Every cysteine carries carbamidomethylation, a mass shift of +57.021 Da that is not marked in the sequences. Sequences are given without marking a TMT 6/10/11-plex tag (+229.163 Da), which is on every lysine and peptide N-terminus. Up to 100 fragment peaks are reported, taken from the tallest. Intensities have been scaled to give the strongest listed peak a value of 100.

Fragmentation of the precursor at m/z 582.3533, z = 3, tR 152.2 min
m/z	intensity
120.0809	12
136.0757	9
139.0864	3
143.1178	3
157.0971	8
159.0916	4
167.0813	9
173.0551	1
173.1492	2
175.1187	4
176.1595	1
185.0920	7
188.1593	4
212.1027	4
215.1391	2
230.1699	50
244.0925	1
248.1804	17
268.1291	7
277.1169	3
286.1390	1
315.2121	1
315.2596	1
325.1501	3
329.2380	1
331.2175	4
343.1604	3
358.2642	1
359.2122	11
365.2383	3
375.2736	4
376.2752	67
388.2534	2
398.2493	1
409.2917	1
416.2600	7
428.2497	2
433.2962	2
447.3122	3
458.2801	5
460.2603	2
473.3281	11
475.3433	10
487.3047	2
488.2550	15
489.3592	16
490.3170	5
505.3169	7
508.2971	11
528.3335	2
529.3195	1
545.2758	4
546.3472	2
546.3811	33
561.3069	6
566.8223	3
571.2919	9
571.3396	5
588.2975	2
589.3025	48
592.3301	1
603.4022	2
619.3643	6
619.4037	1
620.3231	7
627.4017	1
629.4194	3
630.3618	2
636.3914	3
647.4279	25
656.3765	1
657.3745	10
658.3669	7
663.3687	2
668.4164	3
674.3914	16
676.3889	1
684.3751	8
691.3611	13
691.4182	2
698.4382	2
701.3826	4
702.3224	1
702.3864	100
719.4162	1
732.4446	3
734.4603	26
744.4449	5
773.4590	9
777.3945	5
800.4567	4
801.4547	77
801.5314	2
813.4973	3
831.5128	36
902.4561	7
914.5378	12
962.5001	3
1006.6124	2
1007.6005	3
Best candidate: EETLVIPSTGIK, secure
PTMs: only the fixed ones
Calculated monoisotopic mass: 1744.0388 Da
Precursor mass error: -0.4 ppm
Bond coverage: 11 of 11
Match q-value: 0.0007
From protein: Protein LTV1 homolog (LTV1, Q96GA3)
Position in protein: 97-108
Protein's organism: Homo sapiens
Neutral mass: 1744.038 Da
Peak annotations: 702.3864 -> b4; 801.4547 -> b5; 376.2752 -> y1; 230.1699 -> intact tag; 589.3025 -> b3; 831.5128 -> y6; 546.3811 -> y3; 734.4603 -> y5; 647.4279 -> y4; 674.3914 -> a4; 489.3592 -> y2; 488.2550 -> b2; 914.5378 -> b6; 359.2122 -> b1; 773.4590 -> a5; 571.2919 -> b3-H2O; 167.0813 -> internal PS-H2O; 157.0971 -> internal PS-CO; 684.3751 -> b4-H2O; 185.0920 -> internal PS; 268.1291 -> internal PST-H2O; 416.2600 -> y6++; 561.3069 -> a3; 331.2175 -> a1; 343.1604 -> internal PSTG; 629.4194 -> y4-H2O; 813.4973 -> y6-H2O; 460.2603 -> a2; 215.1391 -> internal TL; 315.2121 -> y4-H2O++; 358.2642 -> y1-H2O; 286.1390 -> internal PST

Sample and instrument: Sample: Homo sapiens. The protein sample was treated with trypsin for digestion. Setup: Q Exactive, HCD.